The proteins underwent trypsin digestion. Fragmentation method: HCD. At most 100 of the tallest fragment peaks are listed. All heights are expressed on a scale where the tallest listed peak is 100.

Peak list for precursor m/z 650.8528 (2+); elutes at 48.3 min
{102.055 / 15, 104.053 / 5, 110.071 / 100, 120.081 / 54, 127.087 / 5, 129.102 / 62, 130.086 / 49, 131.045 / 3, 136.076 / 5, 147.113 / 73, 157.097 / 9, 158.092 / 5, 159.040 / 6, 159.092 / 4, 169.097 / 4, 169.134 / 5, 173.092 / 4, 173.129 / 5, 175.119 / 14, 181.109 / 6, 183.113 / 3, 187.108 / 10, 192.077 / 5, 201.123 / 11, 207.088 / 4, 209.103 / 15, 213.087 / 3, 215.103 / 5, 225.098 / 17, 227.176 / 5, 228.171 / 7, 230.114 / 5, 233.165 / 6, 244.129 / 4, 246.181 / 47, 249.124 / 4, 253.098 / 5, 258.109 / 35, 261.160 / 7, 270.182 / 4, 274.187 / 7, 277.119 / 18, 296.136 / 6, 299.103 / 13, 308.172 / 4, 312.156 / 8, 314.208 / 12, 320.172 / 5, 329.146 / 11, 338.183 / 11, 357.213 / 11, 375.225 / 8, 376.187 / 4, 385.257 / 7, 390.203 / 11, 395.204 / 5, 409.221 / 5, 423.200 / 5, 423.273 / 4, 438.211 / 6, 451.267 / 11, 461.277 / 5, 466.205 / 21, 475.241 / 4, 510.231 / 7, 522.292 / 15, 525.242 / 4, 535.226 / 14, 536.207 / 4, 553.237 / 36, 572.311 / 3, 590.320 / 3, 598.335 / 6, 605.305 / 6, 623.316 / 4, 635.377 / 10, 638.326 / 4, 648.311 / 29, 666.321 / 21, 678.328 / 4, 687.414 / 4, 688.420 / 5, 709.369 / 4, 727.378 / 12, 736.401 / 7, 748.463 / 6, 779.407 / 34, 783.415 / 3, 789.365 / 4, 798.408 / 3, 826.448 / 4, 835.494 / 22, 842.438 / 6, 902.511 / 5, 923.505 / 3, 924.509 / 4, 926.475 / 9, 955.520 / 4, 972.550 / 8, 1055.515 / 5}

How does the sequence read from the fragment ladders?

A neutral mass of 1299.691 Da follows from the precursor at m/z 650.8528 with charge 2+.

y ladder as read from the C-terminus, with water plus a proton (19.018) as the base:
y1 147.113: +128.095 = K
y2 246.181: +99.068 = V
y3 375.225: +129.044 = E
y4 522.292: +147.067 = F
y5 635.377: +113.085 = L/I
y6 748.463: +113.086 = L/I
y7 835.494: +87.031 = S
y8 972.550: +137.056 = H
Mass difference, last y ion to MH+: 328.15 = a gap of unknown composition

b ladder, read from the N-terminal end, beginning with a proton (1.007):
b1 159.040: +158.033 = D with the terminal +43.01
b2 258.109: +99.069 = V
b3 329.146: +71.037 = A
b4 466.205: +137.059 = H
b5 553.237: +87.032 = S
b6 666.321: +113.084 = L/I
b7 779.407: +113.086 = L/I
b8 926.475: +147.068 = F
b9 1055.515: +129.040 = E
From the final b ion to the full peptide (MH+, water subtracted): 227.17 = possibly K + V

The matching sequence is [Carbamyl]-DVAHSIIFEVK, which has a calculated mass of 1299.682 Da. Note that the steps do not separate L from I.

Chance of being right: 99%
Fragment annotation: 102.06: imm. E, 110.07: imm. H, 120.08: imm. F, 129.10: y1-H2O, 130.09: y1-NH3, 131.05: a1, 147.11: y1, 159.04: b1, 173.13: int SI-CO, 181.11: int AH-CO, 183.11: int SI-H2O, 201.12: int SI, 207.09: int HS-H2O, 209.10: int AH, 225.10: int HS, 227.18: int II, 228.17: y2-H2O, 230.11: a2, 233.17: int IF-CO, 246.18: y2, 258.11: b2, 261.16: int IF, 277.12: b5^2, 296.14: int AHS, 308.17: int VAH, 314.21: int SII, 320.17: int HSI-H2O, 329.15: b3, 338.18: int HSI, 357.21: y3-H2O, 375.23: y3, 376.19: int FEV, 390.20: b7^2, 395.20: int VAHS, 409.22: int AHSI, 438.21: a4, 451.27: int HSII, 461.28: int SIIF, 466.21: b4, 522.29: y4, 525.24: a5, 535.23: b5-H2O, 553.24: b5, 635.38: y5, 638.33: a6, 648.31: b6-H2O, 666.32: b6, 748.46: y6, 779.41: b7, 835.49: y7, 926.48: b8, 955.52: y8-NH3, 972.55: y8, 1055.52: b9